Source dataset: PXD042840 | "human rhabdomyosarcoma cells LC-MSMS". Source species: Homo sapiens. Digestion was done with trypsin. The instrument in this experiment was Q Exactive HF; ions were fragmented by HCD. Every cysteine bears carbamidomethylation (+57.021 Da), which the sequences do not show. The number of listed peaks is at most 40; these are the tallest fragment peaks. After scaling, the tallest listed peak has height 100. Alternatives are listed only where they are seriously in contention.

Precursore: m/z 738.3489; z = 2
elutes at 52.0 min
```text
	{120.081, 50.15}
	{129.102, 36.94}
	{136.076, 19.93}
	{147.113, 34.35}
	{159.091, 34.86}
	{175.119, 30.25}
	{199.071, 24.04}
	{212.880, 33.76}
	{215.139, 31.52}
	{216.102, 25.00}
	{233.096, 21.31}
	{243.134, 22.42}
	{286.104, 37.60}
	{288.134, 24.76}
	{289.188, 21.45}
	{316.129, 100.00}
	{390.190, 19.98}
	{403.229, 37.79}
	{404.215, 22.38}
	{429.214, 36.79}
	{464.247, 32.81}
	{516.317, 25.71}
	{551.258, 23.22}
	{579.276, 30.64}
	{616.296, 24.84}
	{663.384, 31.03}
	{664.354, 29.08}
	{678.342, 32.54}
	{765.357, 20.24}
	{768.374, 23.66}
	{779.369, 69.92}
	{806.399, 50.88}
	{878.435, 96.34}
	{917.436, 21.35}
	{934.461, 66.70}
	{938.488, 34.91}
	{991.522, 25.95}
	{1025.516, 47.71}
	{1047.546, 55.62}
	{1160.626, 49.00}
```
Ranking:
1. DTSFSGLSLEEYK, 0.90
Theoretical neutral mass: 1474.6828 Da
Error: +0.3 ppm
Backbone bonds with an ion: 4 of 12
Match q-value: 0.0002
Organism: Homo sapiens
Observed mass: 1474.683 Da
Peak labels:
- 120.08: F immonium
- 129.10: y(1)-H2O
- 136.08: Y immonium
- 147.11: y(1)
- 199.07: b(2)-H2O
- 286.10: b(3)-H2O
- 768.37: y(6)
- 938.49: y(8)
- 1025.52: y(9)
Probable second peptide in the scan: LGEHNIDVLEGNEQFINAAK (3+, m/z 737.71): y(3) 289.19, y(4) 403.23, y(5) 516.32, b(5) 551.26, y(6) 663.38, b(7) 779.37, b(8) 878.44, b(9) 991.52